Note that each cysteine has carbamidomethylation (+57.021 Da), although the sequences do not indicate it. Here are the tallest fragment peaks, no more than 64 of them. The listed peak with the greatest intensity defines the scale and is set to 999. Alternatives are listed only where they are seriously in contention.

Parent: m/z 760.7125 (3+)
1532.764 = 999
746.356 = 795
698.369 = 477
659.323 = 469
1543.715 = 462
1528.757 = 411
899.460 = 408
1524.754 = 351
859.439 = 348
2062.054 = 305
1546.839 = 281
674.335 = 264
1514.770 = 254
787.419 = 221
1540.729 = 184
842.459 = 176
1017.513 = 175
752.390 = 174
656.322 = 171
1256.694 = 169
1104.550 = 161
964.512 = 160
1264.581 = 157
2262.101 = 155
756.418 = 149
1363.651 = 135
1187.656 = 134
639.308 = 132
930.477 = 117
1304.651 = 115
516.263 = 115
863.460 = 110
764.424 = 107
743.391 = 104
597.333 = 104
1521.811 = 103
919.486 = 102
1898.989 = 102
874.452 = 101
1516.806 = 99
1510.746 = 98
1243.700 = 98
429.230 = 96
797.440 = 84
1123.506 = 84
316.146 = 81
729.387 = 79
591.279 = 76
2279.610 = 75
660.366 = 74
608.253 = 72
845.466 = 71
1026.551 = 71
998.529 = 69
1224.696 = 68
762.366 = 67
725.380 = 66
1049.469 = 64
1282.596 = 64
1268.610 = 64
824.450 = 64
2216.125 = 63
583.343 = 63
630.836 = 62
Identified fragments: y5 = 639.308, y6 = 752.390, y7 = 899.460, y8 = 998.529, y17 = 1898.989, y18 = 2062.054, b11++ = 591.279, b12 = 1282.596, b12-H2O = 1264.581, b13-H2O = 1363.651
ID: AM[+15.9949]YVSDKLEAGTVFINTYNK, 90%
Formula: C102H158N24O33S | Error: +0.6 ppm | Share of listed intensity explained: 14% | Bond coverage: 7 of 19 | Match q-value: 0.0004 | From protein: Mitochondrial 10-formyltetrahydrofolate dehydrogenase (Aldh1l2, Q8K009) | Position in protein: 867-886

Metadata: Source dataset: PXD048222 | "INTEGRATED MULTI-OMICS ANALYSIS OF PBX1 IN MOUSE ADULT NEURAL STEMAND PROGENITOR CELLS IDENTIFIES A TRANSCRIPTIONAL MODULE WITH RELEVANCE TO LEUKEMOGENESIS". Sampled organism(s): Mus musculus. Cleaved with trypsin. Instrument = timsTOF Pro 2. Charge deconvolution was applied to those fragments whose charge was readable.